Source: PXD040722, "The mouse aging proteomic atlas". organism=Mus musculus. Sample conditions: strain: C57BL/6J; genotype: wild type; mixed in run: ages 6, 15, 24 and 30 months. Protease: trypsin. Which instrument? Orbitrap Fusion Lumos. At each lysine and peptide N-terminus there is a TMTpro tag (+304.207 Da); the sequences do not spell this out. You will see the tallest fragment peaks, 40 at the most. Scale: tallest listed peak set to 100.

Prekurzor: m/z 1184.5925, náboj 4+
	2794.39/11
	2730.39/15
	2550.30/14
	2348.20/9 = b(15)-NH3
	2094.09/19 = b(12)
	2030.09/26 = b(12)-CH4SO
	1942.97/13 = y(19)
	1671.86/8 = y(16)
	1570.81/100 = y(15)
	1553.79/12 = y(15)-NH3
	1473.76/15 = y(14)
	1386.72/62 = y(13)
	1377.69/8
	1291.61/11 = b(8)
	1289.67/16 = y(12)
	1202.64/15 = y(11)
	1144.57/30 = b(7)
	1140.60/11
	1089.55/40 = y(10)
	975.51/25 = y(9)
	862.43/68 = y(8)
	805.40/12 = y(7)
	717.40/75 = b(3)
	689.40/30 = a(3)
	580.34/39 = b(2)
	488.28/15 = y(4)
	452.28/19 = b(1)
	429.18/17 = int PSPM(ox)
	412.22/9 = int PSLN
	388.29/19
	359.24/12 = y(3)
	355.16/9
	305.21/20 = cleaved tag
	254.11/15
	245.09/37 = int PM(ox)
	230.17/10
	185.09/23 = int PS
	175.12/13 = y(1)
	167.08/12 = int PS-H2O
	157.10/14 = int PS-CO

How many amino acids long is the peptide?
Peptide length = 38 residues.

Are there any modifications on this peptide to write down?
Yes. Modification(s): oxidation on M8 and oxidation on M19.

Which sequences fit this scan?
{"FQHPNTDM(ox)LQEKPSSPSPM(ox)PSSTPSPSLNLGSTEEAIR": 0.99}

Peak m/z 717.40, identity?
m/z 717.40 is identified as b(3), representing the first 3 residues (FQH), charge 1+.